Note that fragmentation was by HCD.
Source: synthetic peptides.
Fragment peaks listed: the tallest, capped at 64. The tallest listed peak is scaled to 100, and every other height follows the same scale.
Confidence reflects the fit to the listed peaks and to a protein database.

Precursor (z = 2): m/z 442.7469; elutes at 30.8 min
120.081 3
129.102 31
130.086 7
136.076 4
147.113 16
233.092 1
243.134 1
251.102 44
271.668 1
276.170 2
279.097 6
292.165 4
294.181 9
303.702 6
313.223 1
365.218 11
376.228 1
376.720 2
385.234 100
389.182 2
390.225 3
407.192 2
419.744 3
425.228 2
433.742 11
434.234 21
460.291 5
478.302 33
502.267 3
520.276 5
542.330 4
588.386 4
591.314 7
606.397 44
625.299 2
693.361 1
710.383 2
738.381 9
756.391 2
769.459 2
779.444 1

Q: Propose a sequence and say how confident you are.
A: DYKLAFK - confident, 99%

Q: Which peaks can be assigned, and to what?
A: 147.113 -> y1, 294.181 -> y2, 365.218 -> y3, 478.302 -> y4, 606.397 -> y5, 303.702 -> y5^2, 769.459 -> y6, 385.234 -> y6^2, 279.097 -> b2, 407.192 -> b3, 520.276 -> b4, 591.314 -> b5, 738.381 -> b6, 129.102 -> y1-H2O, 130.086 -> y1-NH3, 276.170 -> y2-H2O, 460.291 -> y4-H2O, 376.720 -> y6-NH3^2, 389.182 -> b3-H2O, 502.267 -> b4-H2O, 251.102 -> a2, 710.383 -> a6, 433.742 -> p-H2O^2, 434.234 -> p-NH3^2, 292.165 -> int. YK, 313.223 -> int. KLA, 120.081 -> imm(F), 136.076 -> imm(Y)

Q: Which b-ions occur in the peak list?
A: b2, b3, b4, b5 and b6.